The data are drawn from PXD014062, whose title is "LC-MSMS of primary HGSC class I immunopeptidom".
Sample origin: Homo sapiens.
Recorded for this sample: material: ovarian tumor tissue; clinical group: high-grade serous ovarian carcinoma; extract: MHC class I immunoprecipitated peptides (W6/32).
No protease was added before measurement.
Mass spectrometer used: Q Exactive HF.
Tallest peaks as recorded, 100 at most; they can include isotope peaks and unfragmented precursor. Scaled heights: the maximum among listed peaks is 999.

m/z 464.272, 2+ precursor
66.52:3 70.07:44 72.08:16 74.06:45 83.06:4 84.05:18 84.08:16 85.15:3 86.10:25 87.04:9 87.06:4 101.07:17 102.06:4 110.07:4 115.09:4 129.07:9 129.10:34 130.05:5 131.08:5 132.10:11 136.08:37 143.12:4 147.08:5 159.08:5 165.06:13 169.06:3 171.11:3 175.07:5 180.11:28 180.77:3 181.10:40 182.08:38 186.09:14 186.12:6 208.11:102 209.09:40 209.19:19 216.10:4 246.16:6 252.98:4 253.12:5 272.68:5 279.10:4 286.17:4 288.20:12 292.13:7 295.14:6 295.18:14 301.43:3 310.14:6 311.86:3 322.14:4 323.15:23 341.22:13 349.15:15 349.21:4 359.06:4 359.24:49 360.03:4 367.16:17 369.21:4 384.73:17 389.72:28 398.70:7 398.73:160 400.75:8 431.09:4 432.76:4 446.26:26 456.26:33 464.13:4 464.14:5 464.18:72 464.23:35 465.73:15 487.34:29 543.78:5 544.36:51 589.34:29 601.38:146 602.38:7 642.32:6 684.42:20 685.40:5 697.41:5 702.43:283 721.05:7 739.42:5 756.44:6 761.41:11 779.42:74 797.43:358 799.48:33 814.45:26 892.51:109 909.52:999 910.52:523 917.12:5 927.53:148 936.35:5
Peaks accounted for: 132.10 is y1+ +L | 288.20 is y2+ +R | 359.24 is y3+ +A | 487.34 is y4+ +K | 544.36 is y5+ +G | 272.68 is y5++ | 601.38 is y6+ +G | 702.43 is y7+ +T | 799.48 is y8+ +P | 398.73 is b8++ | 684.42 is y7-H2O+ | 685.40 is y7-NH3+ | 208.11 is b2-H2O+ | 209.09 is b2-NH3+ | 310.14 is b3-NH3+ | 367.16 is b4-NH3+ | 779.42 is b8-NH3+ | 389.72 is b8-H2O++ | 101.07 is a1+ | 927.53 is prec+ | 216.10 is int. TGG | 70.07 is Imm-P | 74.06 is Imm-T | 84.05 is Imm-Q-NH3 | 84.08 is Imm-K-NH3 | 86.10 is Imm-L/I | 602.38 is y6+ 13C
ID: QPTGGKARL (firm, 99%)
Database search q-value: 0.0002
Order taken from the database: none